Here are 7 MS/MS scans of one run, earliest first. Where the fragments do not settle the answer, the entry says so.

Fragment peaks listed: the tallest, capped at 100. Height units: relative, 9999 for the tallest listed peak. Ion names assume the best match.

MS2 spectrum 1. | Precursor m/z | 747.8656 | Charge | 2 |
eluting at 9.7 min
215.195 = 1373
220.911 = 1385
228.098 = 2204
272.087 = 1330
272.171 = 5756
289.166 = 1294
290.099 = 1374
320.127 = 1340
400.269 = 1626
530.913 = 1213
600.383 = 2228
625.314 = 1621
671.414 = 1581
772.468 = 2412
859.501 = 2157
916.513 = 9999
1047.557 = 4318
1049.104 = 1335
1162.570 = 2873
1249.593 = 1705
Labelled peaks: 272.171 (y2), 400.269 (y3), 600.383 (y4), 671.414 (y5), 772.468 (y6), 859.501 (y7), 916.513 (y8), 1047.557 (y9), 1162.570 (y10), 625.314 (y11++), 228.098 (b3-H2O), 272.087 (int. SSD-H2O), 290.099 (int. SSD)
ID: ASSSDMGSTAK[Lactyl]KPR, 70%; or ASSSDMGSTAKK[Lactyl]PR, 15%

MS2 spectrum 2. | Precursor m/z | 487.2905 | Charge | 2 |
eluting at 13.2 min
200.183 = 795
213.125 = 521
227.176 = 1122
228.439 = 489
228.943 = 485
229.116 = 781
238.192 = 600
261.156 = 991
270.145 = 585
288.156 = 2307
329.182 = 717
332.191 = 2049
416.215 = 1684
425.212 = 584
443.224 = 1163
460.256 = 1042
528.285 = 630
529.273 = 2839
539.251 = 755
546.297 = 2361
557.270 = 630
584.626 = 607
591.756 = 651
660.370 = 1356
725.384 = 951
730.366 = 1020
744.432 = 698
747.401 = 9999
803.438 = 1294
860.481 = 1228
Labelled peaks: 261.156 (y2), 332.191 (y3), 460.256 (y4), 660.370 (y5), 747.401 (y6), 860.481 (y7), 227.176 (b2), 443.224 (y4-NH3), 270.145 (int. SK[Lactyl]-H2O), 288.156 (int. SK[Lactyl]), 329.182 (int. K[Lactyl]Q), 416.215 (int. SK[Lactyl]Q)
ID: LISK[Lactyl]QANK, 90%
Elemental formula: C42H76N12O14; Bond coverage: 6 of 7; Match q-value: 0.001

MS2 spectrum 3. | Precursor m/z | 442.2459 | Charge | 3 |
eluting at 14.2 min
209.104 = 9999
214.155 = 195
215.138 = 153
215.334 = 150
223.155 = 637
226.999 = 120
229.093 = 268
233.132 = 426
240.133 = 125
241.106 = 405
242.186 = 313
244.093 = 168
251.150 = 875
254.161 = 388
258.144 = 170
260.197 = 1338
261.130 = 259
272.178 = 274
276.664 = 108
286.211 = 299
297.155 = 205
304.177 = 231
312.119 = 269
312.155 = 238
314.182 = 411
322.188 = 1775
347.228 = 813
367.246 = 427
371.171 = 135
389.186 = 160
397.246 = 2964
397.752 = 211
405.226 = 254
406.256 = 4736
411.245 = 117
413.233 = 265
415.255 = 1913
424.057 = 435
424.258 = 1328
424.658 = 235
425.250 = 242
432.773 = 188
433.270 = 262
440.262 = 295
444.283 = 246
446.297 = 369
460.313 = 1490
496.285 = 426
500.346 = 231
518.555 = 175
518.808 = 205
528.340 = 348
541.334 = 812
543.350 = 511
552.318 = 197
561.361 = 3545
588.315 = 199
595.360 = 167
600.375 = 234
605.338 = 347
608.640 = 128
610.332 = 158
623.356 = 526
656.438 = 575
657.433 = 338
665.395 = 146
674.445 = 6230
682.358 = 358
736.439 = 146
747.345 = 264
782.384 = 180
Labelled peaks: 347.228 (y2), 446.297 (y3), 543.350 (y4), 272.178 (y4++), 600.375 (y5), 254.161 (b2), 367.246 (b3), 496.285 (b4), 610.332 (b5), 782.384 (b7), 215.138 (y3-NH3++), 240.133 (b4-NH3++), 297.155 (b5-NH3++)
ID: RPLENDGPVK[Lactyl]K, 30%; or RPLENDGPVKK[Lactyl], 10%; or anything else, 60%

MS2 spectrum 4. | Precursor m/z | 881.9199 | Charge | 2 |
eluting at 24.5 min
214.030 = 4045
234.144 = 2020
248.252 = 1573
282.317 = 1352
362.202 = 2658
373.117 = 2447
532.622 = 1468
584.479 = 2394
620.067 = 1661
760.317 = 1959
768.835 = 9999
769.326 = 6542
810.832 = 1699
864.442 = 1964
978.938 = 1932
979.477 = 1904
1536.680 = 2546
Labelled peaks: 234.144 (y2), 362.202 (y4), 864.442 (y8), 979.477 (y9), 1536.680 (y14), 768.835 (y14++), 760.317 (y14-NH3++), 373.117 (int. PDC[Carbamidomethyl])
ID: IIPDC[Carbamidomethyl]NADNSK[Lactyl]TGASK, 40%; or anything else, 60%

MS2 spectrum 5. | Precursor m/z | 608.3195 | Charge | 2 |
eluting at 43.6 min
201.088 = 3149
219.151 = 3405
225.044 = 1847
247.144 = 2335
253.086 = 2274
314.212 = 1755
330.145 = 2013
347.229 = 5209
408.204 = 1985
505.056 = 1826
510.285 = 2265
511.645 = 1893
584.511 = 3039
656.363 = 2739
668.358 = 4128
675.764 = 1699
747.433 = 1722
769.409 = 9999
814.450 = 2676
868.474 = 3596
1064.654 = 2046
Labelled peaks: 347.229 (y2), 510.285 (y3), 668.358 (y5), 769.409 (y6), 868.474 (y7), 201.088 (b2), 330.145 (b3-H2O), 219.151 (int. FV-CO), 247.144 (int. FV)
ID: EAFVTSAYK[Lactyl]K, 75%; or EAFVTSAYKK[Lactyl], 10%

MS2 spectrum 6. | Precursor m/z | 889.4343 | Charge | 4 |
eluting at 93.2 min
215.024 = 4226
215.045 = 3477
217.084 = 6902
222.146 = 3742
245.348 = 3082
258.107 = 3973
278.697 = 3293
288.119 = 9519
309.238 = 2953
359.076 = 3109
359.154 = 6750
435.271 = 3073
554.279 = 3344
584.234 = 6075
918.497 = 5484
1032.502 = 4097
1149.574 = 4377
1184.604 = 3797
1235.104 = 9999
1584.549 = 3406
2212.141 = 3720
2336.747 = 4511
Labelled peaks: 435.271 (y3), 918.497 (y7), 1032.502 (y17++), 1149.574 (y19++), 217.084 (b2), 288.119 (b3), 359.154 (b4)
ID: SEAALDQEQITAAYSVEHN[Deamidated]QLEAHPK[Lactyl]ADFIR, 25%; or SEAALDQEQITAAYSVEHNQ[Deamidated]LEAHPK[Lactyl]ADFIR, 5%; or anything else, 70%

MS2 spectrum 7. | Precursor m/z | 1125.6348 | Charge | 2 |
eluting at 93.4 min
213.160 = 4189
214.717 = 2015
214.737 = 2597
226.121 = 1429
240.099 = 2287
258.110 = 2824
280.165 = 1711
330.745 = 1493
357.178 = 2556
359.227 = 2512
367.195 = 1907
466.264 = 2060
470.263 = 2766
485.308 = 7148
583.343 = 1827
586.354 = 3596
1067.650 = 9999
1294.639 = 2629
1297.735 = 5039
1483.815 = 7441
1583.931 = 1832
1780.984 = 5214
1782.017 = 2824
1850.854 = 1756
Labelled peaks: 485.308 (y5), 586.354 (y6), 1067.650 (y10), 1297.735 (y12), 1483.815 (y14), 1780.984 (y17), 213.160 (b2), 470.263 (b4), 226.121 (int. QP), 240.099 (int. EQ-H2O), 258.110 (int. EQ), 357.178 (int. VEQ), 583.343 (int. PK[Lactyl]LAT)
ID: IVEQPTVSVTEPK[Lactyl]LATPAGLK, 35%; or anything else, 65%

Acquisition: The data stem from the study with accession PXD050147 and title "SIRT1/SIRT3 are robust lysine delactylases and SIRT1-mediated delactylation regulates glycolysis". Source organism: Homo sapiens. The study asks whether the sirtuins SIRT1 and SIRT3 remove lysine lactylation (Kla) and which proteins they target. Proteins from wild-type, SIRT1 knockout and SIRT3 knockout HepG2 cells were digested, and lactylated or acetylated peptides were enriched with pan-specific antibodies and quantified. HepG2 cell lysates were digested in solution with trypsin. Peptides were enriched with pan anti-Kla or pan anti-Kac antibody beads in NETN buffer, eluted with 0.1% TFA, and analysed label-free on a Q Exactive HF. Recorded for this sample: strain: HepG2; material: cells; health: hepatoblastoma; genotype: SIRT1 knockout; extract: lysine lactylation peptide enrichment (pan anti-Kla). The peptides come from proteins digested with trypsin. For these measurements the instrument was Q Exactive HF and fragmentation was done by HCD.